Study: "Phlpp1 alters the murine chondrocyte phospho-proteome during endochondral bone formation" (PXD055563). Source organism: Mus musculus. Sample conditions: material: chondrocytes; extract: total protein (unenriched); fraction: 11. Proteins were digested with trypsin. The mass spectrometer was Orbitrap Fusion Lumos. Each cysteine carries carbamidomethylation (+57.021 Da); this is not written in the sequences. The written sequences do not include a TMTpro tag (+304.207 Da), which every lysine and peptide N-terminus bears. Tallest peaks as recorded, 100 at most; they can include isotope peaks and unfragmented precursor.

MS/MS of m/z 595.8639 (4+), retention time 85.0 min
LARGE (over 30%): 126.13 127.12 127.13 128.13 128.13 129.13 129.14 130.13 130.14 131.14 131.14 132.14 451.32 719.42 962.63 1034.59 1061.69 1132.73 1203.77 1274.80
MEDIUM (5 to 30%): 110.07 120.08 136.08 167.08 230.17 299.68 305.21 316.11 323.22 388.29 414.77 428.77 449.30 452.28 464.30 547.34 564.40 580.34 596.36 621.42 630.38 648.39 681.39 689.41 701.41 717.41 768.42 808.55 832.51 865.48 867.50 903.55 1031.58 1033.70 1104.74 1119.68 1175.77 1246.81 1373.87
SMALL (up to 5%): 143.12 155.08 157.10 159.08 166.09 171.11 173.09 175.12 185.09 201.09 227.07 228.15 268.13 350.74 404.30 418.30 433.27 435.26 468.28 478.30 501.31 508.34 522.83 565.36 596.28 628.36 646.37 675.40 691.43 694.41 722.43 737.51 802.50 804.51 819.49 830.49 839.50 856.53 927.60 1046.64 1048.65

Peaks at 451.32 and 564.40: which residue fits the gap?
The spacing comes out at 113.08. That corresponds to leucine or isoleucine (L/I), residue mass 113.08.

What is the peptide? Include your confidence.
KAPGVAAAVAEDAGLK, probability 99%

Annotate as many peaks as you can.
1132.73,b6+
1203.77,b7+
1274.80,b8+
451.32,y1+
1061.69,b5+
129.13,reporter ion
130.14,reporter ion
130.13,reporter ion
132.14,reporter ion
128.13,reporter ion
131.14,reporter ion
131.14,reporter ion
128.13,reporter ion
129.14,reporter ion
127.13,reporter ion
126.13,reporter ion
127.12,reporter ion
962.63,b4+
621.42,y3+
808.55,b2+
1033.70,a5+
305.21,tag ion
1373.87,b9+
564.40,y2+
1175.77,a7+
1104.74,a6+
1246.81,a8+
316.11,AED internal
157.10,GV internal
143.12,VA-CO internal
171.11,VA internal
201.09,AE internal
737.51,b1+
173.09,AE-CO internal
155.08,PG internal

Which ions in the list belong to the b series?
b1, b2, b4, b5, b6, b7, b8 and b9.

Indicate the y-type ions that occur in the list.
y1, y2 and y3.

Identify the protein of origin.
DCN1-like protein 5 (Dcun1d5, Q9CXV9), residues 8 to 23.